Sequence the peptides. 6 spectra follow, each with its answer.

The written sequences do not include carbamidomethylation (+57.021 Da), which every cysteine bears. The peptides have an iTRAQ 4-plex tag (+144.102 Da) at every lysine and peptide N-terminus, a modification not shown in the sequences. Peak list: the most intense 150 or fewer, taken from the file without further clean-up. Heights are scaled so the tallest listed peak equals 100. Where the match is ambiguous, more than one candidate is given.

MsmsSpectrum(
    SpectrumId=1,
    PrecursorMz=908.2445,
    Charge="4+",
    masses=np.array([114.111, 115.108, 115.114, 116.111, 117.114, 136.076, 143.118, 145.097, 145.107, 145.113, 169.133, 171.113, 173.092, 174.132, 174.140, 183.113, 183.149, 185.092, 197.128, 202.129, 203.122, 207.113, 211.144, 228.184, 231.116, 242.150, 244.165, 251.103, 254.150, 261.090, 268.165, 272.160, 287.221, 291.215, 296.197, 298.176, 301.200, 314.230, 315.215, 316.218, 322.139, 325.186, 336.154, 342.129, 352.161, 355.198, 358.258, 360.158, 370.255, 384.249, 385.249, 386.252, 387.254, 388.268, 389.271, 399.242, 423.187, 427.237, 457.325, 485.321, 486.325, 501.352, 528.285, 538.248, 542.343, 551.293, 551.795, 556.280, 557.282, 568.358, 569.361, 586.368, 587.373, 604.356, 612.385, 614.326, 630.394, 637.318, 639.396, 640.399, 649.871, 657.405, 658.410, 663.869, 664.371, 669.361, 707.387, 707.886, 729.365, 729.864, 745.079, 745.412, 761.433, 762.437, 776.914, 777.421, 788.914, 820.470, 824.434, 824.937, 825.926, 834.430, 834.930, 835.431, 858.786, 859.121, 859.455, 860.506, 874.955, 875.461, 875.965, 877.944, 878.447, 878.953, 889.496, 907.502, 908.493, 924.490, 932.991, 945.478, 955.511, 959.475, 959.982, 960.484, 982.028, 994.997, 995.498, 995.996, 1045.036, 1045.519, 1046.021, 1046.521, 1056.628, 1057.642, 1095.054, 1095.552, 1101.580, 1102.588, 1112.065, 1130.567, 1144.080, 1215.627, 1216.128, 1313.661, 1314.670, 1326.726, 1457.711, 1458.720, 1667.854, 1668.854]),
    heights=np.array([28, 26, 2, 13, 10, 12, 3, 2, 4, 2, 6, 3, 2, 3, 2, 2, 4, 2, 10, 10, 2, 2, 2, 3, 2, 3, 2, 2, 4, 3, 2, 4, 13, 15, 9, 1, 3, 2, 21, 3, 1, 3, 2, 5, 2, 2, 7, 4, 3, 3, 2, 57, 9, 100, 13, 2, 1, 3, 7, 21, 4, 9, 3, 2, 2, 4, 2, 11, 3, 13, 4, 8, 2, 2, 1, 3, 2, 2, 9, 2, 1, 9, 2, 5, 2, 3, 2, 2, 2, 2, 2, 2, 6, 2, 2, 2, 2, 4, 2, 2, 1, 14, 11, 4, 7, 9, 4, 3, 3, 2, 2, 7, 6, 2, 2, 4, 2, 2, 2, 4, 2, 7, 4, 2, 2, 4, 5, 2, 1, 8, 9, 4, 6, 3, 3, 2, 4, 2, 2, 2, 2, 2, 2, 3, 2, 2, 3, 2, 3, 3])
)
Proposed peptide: GIAVTAYSPLGSPDRPYAKPEDPVVMEIPK
Conf.: confident, 99%
Assigned peaks: 114.111: tag reporter | 115.108: tag reporter | 115.114: tag reporter | 116.111: tag reporter | 117.114: tag reporter | 136.076: imm(Y) | 143.118: int AV-CO | 145.097: int TA-CO | 169.133: int PV-CO | 171.113: int AV | 173.092: int TA | 183.149: int PL-CO | 185.092: int SP | 197.128: int PV | 202.129: b1+ | 203.122: int VM-CO | 211.144: int PL | 231.116: int VM | 251.103: int YS | 254.150: int AVT-H2O | 261.090: int ME | 268.165: int PLG | 272.160: int AVT | 287.221: a2+ | 291.215: y1+ | 296.197: int PVV | 298.176: int SPL | 315.215: b2+ | 316.218: b2+ M+1 | 322.139: int AYS | 336.154: int TAY | 342.129: int PED | 355.198: int SPLG | 358.258: a3+ | 360.158: int VME | 370.255: y2-H2O+ | 386.252: b3+ | 387.254: b3+ M+1 | 388.268: y2+ | 389.271: y2+ M+1 | 423.187: int TAYS | 427.237: int PVVM | 457.325: a4+ | 485.321: b4+ | 486.325: b4+ M+1 | 501.352: y3+ | 538.248: int PEDPV | 556.280: int PVVME | 557.282: int PVVME M+1 | 568.358: b5-H2O+ | 569.361: b5-H2O+ M+1 | 586.368: b5+ | 587.373: b5+ M+1 | 604.356: int PYAK | 612.385: y4-H2O+ | 614.326: int KPED | 630.394: y4+ | 637.318: int PEDPVV | 639.396: b6-H2O+ | 640.399: b6-H2O+ M+1 | 657.405: b6+ | 658.410: b6+ M+1 | 669.361: int PVVMEI | 745.079: b19+++ | 745.412: b19+++ M+1 | 761.433: y5+ | 762.437: y5+ M+1 | 820.470: b7+ | 858.786: b22+++ | 859.121: b22+++ M+1 | 859.455: b22+++ M+2 | 860.506: y6+ | 889.496: b8-H2O+ | 1056.628: y8+

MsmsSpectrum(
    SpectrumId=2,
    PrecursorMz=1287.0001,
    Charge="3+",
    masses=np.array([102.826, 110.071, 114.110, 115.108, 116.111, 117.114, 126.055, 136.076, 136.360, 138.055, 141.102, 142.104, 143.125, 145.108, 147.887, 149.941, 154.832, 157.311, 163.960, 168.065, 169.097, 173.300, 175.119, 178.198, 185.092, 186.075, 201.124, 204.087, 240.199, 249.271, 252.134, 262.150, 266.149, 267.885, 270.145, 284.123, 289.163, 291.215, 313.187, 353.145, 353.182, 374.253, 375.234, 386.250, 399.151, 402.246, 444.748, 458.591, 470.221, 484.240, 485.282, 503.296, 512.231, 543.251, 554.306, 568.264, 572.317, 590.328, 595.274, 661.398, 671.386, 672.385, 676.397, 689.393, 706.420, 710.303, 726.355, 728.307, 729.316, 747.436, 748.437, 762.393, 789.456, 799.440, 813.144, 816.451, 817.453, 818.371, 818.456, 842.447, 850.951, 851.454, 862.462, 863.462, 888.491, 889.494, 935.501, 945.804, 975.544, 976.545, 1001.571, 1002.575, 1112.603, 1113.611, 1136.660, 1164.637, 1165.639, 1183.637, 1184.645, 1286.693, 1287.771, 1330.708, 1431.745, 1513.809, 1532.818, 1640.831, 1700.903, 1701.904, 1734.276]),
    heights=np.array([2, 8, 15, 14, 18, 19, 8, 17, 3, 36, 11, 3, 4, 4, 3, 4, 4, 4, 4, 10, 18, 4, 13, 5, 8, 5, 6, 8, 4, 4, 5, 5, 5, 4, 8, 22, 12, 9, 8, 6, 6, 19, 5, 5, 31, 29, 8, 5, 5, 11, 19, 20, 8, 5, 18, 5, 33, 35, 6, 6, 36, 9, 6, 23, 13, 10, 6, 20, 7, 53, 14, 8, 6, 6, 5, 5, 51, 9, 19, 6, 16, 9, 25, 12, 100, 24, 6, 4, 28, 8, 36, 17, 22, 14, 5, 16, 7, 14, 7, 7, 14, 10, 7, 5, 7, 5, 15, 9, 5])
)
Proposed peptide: GSITSVQAIYVPADDLTDPAPATTFAHLDATTVLSR
Conf.: confident, 99%
Assigned peaks: 110.071: imm(H) | 114.110: tag reporter | 115.108: tag reporter | 116.111: tag reporter | 117.114: tag reporter | 136.076: imm(Y) | 141.102: int PA-CO | 142.104: int PA-CO M+1 | 145.108: intact tag | 169.097: int PA | 175.119: y1+ | 201.124: int SI | 252.134: int PAT-H2O | 262.150: y2+ | 266.149: int PAP | 270.145: int PAT | 284.123: int PAD | 289.163: b2+ | 313.187: int QAI | 374.253: a3+ | 375.234: y3+ | 399.151: int PADD | 402.246: b3+ | 485.282: b4-H2O+ | 503.296: b4+ | 512.231: int PADDL | 572.317: b5-H2O+ | 590.328: b5+ | 661.398: a6+ | 671.386: b6-H2O+ | 672.385: b6-H2O+ M+1 | 676.397: y6+ | 689.393: b6+ | 747.436: y7+ | 748.437: y7+ M+1 | 789.456: a7+ | 799.440: b7-H2O+ | 817.453: b7+ | 818.456: b7+ M+1 | 842.447: y16-NH3++ | 850.951: y16++ | 851.454: y16++ M+1 | 862.462: y8+ | 863.462: y8+ M+1 | 888.491: b8+ | 889.494: b8+ M+1 | 975.544: y9+ | 976.545: y9+ M+1 | 1001.571: b9+ | 1002.575: b9+ M+1 | 1112.603: y10+ | 1113.611: y10+ M+1 | 1164.637: b10+ | 1165.639: b10+ M+1 | 1183.637: y11+ | 1184.645: y11+ M+1 | 1330.708: y12+ | 1431.745: y13+ | 1532.818: y14+ | 1700.903: y16+ | 1701.904: y16+ M+1

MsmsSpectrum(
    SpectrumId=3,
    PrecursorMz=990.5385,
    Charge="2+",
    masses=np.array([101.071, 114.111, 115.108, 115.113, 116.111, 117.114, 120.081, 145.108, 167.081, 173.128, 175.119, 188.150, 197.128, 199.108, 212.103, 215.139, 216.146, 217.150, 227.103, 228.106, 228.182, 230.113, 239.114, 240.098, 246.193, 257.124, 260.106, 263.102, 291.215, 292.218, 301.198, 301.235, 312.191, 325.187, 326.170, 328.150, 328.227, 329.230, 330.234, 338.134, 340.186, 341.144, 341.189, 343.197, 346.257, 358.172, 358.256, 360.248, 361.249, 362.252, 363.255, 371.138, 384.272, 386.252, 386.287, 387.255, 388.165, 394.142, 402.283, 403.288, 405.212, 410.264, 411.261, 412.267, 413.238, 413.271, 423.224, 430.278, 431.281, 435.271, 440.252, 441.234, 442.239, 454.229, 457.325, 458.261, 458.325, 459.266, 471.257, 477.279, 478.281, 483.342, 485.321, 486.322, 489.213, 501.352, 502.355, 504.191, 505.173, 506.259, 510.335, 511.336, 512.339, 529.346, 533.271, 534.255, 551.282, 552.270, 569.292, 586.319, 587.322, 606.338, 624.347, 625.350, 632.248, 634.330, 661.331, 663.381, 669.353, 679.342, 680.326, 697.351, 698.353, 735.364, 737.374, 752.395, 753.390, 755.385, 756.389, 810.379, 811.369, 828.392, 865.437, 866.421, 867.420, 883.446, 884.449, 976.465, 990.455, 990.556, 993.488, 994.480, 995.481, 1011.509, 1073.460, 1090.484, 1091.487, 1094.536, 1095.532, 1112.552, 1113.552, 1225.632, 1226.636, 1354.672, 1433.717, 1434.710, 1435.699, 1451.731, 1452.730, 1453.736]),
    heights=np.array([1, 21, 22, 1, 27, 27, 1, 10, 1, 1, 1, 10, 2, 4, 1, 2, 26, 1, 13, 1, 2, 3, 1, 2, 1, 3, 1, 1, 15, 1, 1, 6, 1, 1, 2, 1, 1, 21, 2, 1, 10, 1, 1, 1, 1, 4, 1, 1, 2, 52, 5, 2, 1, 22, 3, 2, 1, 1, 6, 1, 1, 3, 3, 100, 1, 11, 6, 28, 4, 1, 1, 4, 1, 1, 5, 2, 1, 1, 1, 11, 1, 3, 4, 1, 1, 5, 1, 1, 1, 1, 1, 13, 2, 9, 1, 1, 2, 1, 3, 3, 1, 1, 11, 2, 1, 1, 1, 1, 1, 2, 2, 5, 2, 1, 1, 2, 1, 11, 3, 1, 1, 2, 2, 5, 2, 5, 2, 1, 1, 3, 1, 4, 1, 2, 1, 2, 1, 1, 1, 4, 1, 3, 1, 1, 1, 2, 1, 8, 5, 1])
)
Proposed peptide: ALTVPELTQQMFDAK
Conf.: confident, 99%
Assigned peaks: 101.071: imm(Q) | 114.111: tag reporter | 115.108: tag reporter | 115.113: tag reporter | 116.111: tag reporter | 117.114: tag reporter | 120.081: imm(F) | 145.108: intact tag | 188.150: a1+ | 197.128: int VP | 199.108: int PE-CO | 212.103: int TQ-H2O | 215.139: int LT | 216.146: b1+ | 217.150: b1+ M+1 | 227.103: int PE | 228.106: int PE M+1 | 230.113: int TQ | 257.124: int QQ | 260.106: int QM | 263.102: int FD | 291.215: y1+ | 292.218: y1+ M+1 | 301.235: a2+ | 325.187: int LTQ-H2O | 326.170: int VPE | 329.230: b2+ | 330.234: b2+ M+1 | 340.186: int PEL | 341.189: int PEL M+1 | 343.197: int LTQ | 358.172: int TQQ | 362.252: y2+ | 363.255: y2+ M+1 | 388.165: int QQM | 394.142: int MFD | 402.283: a3+ | 403.288: a3+ M+1 | 411.261: int LTVP | 412.267: b3-H2O+ | 413.271: b3-H2O+ M+1 | 430.278: b3+ | 431.281: b3+ M+1 | 441.234: int PELT | 442.239: int PELT M+1 | 459.266: y3-H2O+ | 471.257: int LTQQ | 477.279: y3+ | 478.281: y3+ M+1 | 489.213: int TQQM | 501.352: a4+ | 502.355: a4+ M+1 | 506.259: y7++ | 511.336: b4-H2O+ | 512.339: b4-H2O+ M+1 | 529.346: b4+ | 569.292: int PELTQ | 606.338: y4-H2O+ | 624.347: y4+ | 625.350: y4+ M+1 | 697.351: int PELTQQ | 698.353: int PELTQQ M+1 | 737.374: y5-H2O+ | 755.385: y5+ | 756.389: y5+ M+1 | 865.437: y6-H2O+ | 866.421: y6-NH3+ | 867.420: y6-NH3+ M+1 | 883.446: y6+ | 884.449: y6+ M+1 | 993.488: y7-H2O+ | 994.480: y7-NH3+ | 995.481: y7-NH3+ M+1 | 1011.509: y7+ | 1094.536: y8-H2O+ | 1095.532: y8-H2O+ M+1 | 1112.552: y8+ | 1113.552: y8+ M+1 | 1225.632: y9+ | 1226.636: y9+ M+1 | 1354.672: y10+ | 1433.717: y11-H2O+ | 1434.710: y11-NH3+ | 1451.731: y11+ | 1452.730: y11+ M+1 | 1453.736: y11+ M+2

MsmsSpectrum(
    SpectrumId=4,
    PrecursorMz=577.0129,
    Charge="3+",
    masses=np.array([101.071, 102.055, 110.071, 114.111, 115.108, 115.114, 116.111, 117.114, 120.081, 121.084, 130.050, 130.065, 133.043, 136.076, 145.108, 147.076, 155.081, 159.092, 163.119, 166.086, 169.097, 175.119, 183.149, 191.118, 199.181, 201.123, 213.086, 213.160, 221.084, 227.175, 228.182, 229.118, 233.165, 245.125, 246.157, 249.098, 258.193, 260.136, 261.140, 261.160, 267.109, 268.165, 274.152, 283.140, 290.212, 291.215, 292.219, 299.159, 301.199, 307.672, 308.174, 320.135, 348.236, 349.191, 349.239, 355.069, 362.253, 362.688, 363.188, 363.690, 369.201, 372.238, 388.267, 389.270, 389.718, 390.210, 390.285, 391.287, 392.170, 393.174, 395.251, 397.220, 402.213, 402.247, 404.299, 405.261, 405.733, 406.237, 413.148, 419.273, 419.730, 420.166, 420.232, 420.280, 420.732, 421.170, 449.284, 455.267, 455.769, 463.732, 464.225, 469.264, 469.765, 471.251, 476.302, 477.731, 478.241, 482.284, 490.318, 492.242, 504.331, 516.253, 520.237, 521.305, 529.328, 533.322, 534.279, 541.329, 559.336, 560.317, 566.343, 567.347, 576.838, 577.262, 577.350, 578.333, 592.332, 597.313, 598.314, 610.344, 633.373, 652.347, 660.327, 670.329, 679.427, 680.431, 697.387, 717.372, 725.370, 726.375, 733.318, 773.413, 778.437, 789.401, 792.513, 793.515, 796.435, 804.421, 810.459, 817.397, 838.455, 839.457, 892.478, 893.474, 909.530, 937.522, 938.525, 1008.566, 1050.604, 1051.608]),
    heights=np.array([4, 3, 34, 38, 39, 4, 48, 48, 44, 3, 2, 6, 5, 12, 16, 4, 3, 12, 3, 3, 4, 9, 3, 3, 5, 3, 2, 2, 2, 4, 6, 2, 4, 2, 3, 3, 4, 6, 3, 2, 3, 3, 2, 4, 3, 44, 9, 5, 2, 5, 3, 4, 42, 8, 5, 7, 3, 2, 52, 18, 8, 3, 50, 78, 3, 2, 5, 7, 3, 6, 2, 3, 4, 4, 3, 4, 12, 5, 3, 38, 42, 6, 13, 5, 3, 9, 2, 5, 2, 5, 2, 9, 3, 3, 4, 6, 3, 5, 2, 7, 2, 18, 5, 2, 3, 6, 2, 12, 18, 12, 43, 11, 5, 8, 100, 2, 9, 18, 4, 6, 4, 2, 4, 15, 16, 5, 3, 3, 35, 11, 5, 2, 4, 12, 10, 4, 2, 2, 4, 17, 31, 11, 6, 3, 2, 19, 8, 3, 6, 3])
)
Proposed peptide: SHIDQLVLIFAGK
Conf.: confident, 99%
Assigned peaks: 101.071: imm(Q) | 110.071: imm(H) | 114.111: tag reporter | 115.108: tag reporter | 115.114: tag reporter | 116.111: tag reporter | 117.114: tag reporter | 120.081: imm(F) | 121.084: imm(F) M+1 | 145.108: intact tag | 199.181: int LI-CO | 201.123: int ID-CO | 213.160: int LV | 227.175: int LI | 229.118: int ID | 233.165: int IF-CO | 261.160: int IF | 291.215: y1+ | 292.219: y1+ M+1 | 299.159: b4++ | 348.236: y2+ | 349.239: y2+ M+1 | 363.188: b5++ | 363.690: b5++ M+1 | 369.201: b2+ | 402.247: y3-NH3+ | 419.273: y3+ | 419.730: b6++ | 420.232: b6++ M+1 | 420.732: b6++ M+2 | 469.264: b7++ | 469.765: b7++ M+1 | 482.284: b3+ | 566.343: y4+ | 567.347: y4+ M+1 | 597.313: b4+ | 598.314: b4+ M+1 | 679.427: y5+ | 680.431: y5+ M+1 | 725.370: b5+ | 726.375: b5+ M+1 | 792.513: y6+ | 793.515: y6+ M+1 | 810.459: a6+ | 838.455: b6+ | 839.457: b6+ M+1 | 909.530: a7+ | 937.522: b7+ | 938.525: b7+ M+1 | 1050.604: b8+ | 1051.608: b8+ M+1

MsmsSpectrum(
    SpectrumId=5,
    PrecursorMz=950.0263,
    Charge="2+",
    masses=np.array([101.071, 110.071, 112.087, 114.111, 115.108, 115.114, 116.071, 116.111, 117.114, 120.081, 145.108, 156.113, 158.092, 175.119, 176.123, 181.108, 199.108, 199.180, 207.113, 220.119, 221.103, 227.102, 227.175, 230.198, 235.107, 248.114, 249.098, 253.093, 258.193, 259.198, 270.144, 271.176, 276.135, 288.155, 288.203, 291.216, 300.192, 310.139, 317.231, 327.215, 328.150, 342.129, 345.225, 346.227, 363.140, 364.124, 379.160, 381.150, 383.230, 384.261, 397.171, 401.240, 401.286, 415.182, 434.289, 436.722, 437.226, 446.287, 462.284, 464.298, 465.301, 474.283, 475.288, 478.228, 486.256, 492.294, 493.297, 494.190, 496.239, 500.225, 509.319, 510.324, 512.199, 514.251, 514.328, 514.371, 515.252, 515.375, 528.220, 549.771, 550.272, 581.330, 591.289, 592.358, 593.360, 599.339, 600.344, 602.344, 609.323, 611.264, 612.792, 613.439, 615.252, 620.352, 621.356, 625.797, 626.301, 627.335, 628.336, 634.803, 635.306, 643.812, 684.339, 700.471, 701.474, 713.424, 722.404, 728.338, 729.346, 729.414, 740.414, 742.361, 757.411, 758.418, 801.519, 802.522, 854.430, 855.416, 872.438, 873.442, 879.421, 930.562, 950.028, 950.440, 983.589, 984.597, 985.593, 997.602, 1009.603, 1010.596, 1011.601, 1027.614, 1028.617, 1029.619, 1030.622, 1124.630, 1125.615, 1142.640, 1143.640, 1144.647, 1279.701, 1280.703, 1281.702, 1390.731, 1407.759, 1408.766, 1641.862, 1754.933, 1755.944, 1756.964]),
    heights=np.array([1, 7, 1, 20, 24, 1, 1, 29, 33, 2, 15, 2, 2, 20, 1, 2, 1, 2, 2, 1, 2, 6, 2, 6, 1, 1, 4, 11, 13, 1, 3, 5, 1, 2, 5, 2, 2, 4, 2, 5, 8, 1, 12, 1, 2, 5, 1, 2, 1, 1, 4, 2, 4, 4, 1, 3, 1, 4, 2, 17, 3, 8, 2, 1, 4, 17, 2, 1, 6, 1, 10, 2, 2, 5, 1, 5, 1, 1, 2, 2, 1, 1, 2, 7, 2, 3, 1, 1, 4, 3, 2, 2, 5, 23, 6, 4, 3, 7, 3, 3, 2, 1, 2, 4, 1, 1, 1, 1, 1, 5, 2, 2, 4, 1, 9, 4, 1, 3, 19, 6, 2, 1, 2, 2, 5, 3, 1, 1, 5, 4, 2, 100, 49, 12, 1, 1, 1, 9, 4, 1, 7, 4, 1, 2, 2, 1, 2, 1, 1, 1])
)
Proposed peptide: LSFQHDPETSVLILR
Conf.: confident, 99%
Assigned peaks: 101.071: imm(Q) | 110.071: imm(H) | 112.087: imm(R-NH3) | 114.111: tag reporter | 115.108: tag reporter | 115.114: tag reporter | 116.111: tag reporter | 117.114: tag reporter | 120.081: imm(F) | 145.108: intact tag | 158.092: y1-NH3+ | 175.119: y1+ | 176.123: y1+ M+1 | 199.108: int PE-CO | 199.180: int LI-CO | 207.113: int SF-CO | 227.102: int PE | 227.175: int LI | 230.198: a1+ | 235.107: int SF | 253.093: int HD | 258.193: b1+ | 259.198: b1+ M+1 | 270.144: int TSV-H2O | 271.176: y2-NH3+ | 276.135: int FQ | 288.155: int TSV | 288.203: y2+ | 300.192: int SVL | 310.139: int PET-H2O | 317.231: a2+ | 327.215: b2-H2O+ | 328.150: int PET | 342.129: int DPE | 345.225: b2+ | 346.227: b2+ M+1 | 381.150: int QHD | 384.261: y3-NH3+ | 401.240: int TSVL | 401.286: y3+ | 415.182: int PETS | 464.298: a3+ | 465.301: a3+ M+1 | 474.283: b3-H2O+ | 475.288: b3-H2O+ M+1 | 492.294: b3+ | 493.297: b3+ M+1 | 500.225: int SFQH | 514.251: int PETSV | 514.371: y4+ | 515.252: int PETSV M+1 | 515.375: y4+ M+1 | 528.220: int FQHD | 549.771: b8++ | 550.272: b8++ M+1 | 591.289: b9-H2O++ | 592.358: a4+ | 593.360: a4+ M+1 | 602.344: b4-H2O+ | 613.439: y5+ | 620.352: b4+ | 621.356: b4+ M+1 | 627.335: int PETSVL | 628.336: int PETSVL M+1 | 634.803: b10-H2O++ | 635.306: b10-H2O++ M+1 | 643.812: b10++ | 684.339: b11-H2O++ | 700.471: y6+ | 701.474: y6+ M+1 | 729.414: a5+ | 757.411: b5+ | 758.418: b5+ M+1 | 801.519: y7+ | 802.522: y7+ M+1 | 854.430: b6-H2O+ | 855.416: b6-NH3+ | 872.438: b6+ | 873.442: b6+ M+1 | 930.562: y8+ | 950.028: precursor++ | 1009.603: y9-H2O+ | 1027.614: y9+ | 1028.617: y9+ M+1 | 1029.619: y9+ M+2 | 1030.622: y9+ M+3 | 1124.630: y10-H2O+ | 1125.615: y10-NH3+ | 1142.640: y10+ | 1143.640: y10+ M+1 | 1144.647: y10+ M+2 | 1279.701: y11+ | 1280.703: y11+ M+1 | 1281.702: y11+ M+2 | 1390.731: y12-NH3+ | 1407.759: y12+ | 1408.766: y12+ M+1 | 1641.862: y14+

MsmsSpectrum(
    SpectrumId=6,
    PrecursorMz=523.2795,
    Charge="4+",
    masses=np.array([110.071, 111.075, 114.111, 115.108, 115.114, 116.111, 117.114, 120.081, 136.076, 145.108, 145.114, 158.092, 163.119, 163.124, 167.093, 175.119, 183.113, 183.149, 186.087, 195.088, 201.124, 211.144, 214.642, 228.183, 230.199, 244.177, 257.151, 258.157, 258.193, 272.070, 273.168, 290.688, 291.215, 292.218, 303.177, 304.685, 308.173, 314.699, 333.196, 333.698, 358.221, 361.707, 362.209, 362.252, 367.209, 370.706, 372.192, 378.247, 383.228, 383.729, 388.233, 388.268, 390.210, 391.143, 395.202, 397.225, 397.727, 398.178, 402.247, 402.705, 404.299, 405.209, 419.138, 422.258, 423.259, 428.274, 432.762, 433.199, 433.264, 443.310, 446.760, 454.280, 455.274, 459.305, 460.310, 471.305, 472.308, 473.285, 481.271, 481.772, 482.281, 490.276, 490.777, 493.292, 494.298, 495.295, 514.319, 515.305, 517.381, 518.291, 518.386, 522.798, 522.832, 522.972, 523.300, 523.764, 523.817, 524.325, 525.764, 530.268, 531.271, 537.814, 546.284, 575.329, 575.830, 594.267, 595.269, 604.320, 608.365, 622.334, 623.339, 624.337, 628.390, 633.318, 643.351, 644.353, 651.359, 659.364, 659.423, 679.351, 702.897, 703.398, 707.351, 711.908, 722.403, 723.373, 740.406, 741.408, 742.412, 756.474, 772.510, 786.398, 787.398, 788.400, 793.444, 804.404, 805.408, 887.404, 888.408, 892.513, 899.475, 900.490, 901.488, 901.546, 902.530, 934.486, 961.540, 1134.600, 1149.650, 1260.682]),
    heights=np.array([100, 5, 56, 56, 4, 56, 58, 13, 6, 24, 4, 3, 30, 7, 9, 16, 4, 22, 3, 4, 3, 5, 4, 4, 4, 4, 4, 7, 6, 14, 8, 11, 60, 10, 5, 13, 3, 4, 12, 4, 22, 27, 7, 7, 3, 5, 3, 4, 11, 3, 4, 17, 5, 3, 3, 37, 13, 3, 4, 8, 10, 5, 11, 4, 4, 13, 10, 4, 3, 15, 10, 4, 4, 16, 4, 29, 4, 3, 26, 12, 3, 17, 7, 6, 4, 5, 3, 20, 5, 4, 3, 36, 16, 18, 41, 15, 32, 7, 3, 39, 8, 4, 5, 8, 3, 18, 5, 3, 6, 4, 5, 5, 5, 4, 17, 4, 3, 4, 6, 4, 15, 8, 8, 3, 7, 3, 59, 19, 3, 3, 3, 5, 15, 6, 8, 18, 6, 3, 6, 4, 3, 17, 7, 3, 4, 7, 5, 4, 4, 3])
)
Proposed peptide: VNIHGGAVSLGHPIGM(ox)SGAR
Conf.: confident, 99%
Assigned peaks: 110.071: imm(H) | 111.075: imm(H) M+1 | 114.111: tag reporter | 115.108: tag reporter | 115.114: tag reporter | 116.111: tag reporter | 117.114: tag reporter | 145.108: intact tag | 158.092: y1-NH3+ | 167.093: int HG-CO | 175.119: y1+ | 183.113: int SL-H2O | 183.149: int PI-CO | 186.087: int GGA | 195.088: int HG | 201.124: int SL | 211.144: int PI | 244.177: b1+ | 303.177: y3+ | 304.685: b4++ | 308.173: int IHG | 333.196: b5++ | 333.698: b5++ M+1 | 358.221: b2+ | 361.707: b6++ | 362.209: b6++ M+1 | 370.706: y8-CH4SO++ | 390.210: y4+ | 395.202: int SLGH | 397.225: b7++ | 397.727: b7++ M+1 | 402.705: y8++ | 443.310: a3+ | 446.760: b8++ | 454.280: b3-NH3+ | 471.305: b3+ | 472.308: b3+ M+1 | 481.271: b9-H2O++ | 481.772: b9-H2O++ M+1 | 490.276: b9++ | 490.777: b9++ M+1 | 530.268: y6-CH4SO+ | 531.271: y6-CH4SO+ M+1 | 537.814: b10-H2O++ | 575.329: b11++ | 575.830: b11++ M+1 | 594.267: y6+ | 595.269: y6+ M+1 | 608.365: b4+ | 643.351: y7-CH4SO+ | 644.353: y7-CH4SO+ M+1 | 707.351: y7+ | 722.403: b6+ | 740.406: b14-NH3++ | 786.398: y8-H2O+ | 793.444: b7+ | 804.404: y8+ | 805.408: y8+ M+1 | 892.513: b8+ | 934.486: y10-CH4SO+ | 961.540: b9-H2O+ | 1134.600: y12-CH4SO+ | 1149.650: b11+

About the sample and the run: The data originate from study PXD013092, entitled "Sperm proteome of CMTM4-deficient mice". Taxonomy: Mus musculus. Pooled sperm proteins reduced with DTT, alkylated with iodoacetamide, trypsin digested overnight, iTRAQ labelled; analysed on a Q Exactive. The sample: material: sperm; itraq mix: Cmtm4 knockout and wild type. For digestion, trypsin was used. Analysis was carried out on Q Exactive.